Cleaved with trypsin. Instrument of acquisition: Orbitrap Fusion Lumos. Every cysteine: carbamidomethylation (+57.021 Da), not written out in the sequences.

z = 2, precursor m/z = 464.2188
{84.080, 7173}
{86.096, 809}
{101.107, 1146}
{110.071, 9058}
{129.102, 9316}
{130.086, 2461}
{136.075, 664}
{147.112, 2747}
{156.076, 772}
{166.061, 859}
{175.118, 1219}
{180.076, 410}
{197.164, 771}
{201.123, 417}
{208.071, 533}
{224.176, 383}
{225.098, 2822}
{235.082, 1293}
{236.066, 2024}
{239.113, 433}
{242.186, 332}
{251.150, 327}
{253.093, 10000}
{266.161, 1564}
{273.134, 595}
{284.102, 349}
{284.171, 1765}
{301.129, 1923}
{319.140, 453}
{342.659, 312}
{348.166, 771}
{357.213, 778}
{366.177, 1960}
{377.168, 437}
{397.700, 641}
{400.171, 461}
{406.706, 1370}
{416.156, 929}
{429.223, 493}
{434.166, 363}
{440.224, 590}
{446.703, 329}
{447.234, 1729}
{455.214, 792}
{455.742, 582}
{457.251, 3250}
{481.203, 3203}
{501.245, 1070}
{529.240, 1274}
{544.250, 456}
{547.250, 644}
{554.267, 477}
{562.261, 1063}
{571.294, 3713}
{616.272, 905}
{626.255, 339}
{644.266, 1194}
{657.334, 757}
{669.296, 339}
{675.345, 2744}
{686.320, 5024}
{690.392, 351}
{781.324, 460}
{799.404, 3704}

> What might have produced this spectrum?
{"DHLDYHK": 0.99}

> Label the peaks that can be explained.
147.112 → y1
284.171 → y2
447.234 → y3
562.261 → y4
675.345 → y5
406.706 → y6(2+)
253.093 → b2
366.177 → b3
481.203 → b4
644.266 → b5
781.324 → b6
129.102 → y1-H2O
130.086 → y1-NH3
266.161 → y2-H2O
429.223 → y3-H2O
544.250 → y4-H2O
657.334 → y5-H2O
397.700 → y6-H2O(2+)
235.082 → b2-H2O
348.166 → b3-H2O
626.255 → b5-H2O
225.098 → a2
616.272 → a5
455.214 → parent-H2O(2+)
251.150 → int HL
273.134 → int YH-CO
301.129 → int YH
416.156 → int DYH
529.240 → int HLDY
84.080 → imm. K-NH3
86.096 → imm. L/I
101.107 → imm. K
110.071 → imm. H
136.075 → imm. Y
Looks chimeric with: KLDNPANR [z=2] - y1 175.118, b2 242.186, b3 357.213, y4 457.251, y5 571.294, y6 686.320, y7 799.404